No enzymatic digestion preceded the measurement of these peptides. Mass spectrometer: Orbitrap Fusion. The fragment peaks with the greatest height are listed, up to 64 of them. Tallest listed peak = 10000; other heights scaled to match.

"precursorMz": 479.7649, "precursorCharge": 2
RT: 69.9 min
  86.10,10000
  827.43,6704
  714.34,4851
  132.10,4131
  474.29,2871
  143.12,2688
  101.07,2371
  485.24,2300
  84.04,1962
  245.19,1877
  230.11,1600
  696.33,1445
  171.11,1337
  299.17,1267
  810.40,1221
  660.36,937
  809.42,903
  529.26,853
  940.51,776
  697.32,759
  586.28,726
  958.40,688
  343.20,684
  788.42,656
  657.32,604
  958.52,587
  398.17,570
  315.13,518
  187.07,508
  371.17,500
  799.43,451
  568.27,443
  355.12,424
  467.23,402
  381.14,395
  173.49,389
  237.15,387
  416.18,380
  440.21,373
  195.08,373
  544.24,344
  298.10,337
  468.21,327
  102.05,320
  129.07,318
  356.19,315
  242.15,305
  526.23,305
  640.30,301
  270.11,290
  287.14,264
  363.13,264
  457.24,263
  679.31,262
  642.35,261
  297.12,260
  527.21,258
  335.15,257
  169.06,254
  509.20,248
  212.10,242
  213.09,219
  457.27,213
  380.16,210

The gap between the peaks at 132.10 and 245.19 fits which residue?
They sit 113.09 apart, and that matches leucine or isoleucine (L/I) (residue mass 113.08).

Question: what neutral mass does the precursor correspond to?
The neutral mass is 957.515 Da, from (m/z − 1.00728) × 2.

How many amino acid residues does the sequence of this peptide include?
A total of 9 residues.

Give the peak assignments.
84.04 → immonium E-H2O
86.10 → immonium L/I
101.07 → immonium Q
102.05 → immonium E
132.10 → y1
143.12 → a2
169.06 → int GE-H2O
171.11 → b2
187.07 → int GE
212.10 → int TQ-H2O
230.11 → int TQ
242.15 → int LQ
245.19 → y2
297.12 → int QGE-H2O
299.17 → b3
315.13 → int QGE
343.20 → int TQL
356.19 → b4
416.18 → int QGET
457.24 → a5
457.27 → y4-NH3
467.23 → b5-H2O
468.21 → b5-NH3
474.29 → y4
485.24 → b5
568.27 → b6-H2O
586.28 → b6
642.35 → y6-H2O
660.36 → y6
696.33 → b7-H2O
697.32 → b7-NH3
714.34 → b7
788.42 → y7
799.43 → a8
809.42 → b8-H2O
810.40 → b8-NH3
827.43 → b8
958.52 → precursor

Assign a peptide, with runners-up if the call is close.
#1 GLQGETQLL, probability 99%